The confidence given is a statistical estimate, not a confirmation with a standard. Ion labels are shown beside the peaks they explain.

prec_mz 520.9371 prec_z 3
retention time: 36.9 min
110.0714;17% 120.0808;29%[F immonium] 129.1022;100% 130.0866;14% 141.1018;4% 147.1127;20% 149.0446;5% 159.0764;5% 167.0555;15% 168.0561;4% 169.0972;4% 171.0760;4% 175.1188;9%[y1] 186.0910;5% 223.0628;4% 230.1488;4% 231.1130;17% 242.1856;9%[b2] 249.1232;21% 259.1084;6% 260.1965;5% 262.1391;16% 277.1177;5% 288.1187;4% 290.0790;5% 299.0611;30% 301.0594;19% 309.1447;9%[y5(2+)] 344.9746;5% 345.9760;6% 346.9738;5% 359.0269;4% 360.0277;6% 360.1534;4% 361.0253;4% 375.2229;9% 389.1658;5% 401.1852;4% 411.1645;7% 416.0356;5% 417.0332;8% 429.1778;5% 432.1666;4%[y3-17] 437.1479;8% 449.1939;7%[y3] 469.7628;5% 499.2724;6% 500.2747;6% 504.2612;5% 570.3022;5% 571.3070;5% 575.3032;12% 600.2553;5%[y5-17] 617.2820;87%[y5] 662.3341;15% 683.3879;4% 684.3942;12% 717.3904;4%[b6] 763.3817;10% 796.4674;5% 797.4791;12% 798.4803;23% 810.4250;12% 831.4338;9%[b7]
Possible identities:
1. IKEFAQNLPANC[Carbamidomethyl]R [0.99]
Molecular formula: C67H109N21O20S
Precursor mass error: +1.0 ppm
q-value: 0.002
Residues the ladder does not order: I1-K2, E3-Q6, P9-A10, N11-C12

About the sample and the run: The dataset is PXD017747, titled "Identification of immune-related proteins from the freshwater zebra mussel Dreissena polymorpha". This one is from Dreissena polymorpha. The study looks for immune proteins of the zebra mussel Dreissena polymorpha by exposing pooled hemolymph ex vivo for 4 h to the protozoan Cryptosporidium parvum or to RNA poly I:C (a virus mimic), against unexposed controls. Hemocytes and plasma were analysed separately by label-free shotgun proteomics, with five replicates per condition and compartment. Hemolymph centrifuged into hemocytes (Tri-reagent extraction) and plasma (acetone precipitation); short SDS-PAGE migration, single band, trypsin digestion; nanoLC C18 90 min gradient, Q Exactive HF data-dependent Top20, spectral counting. Protease for the digest: trypsin. MS/MS acquired on Q Exactive HF.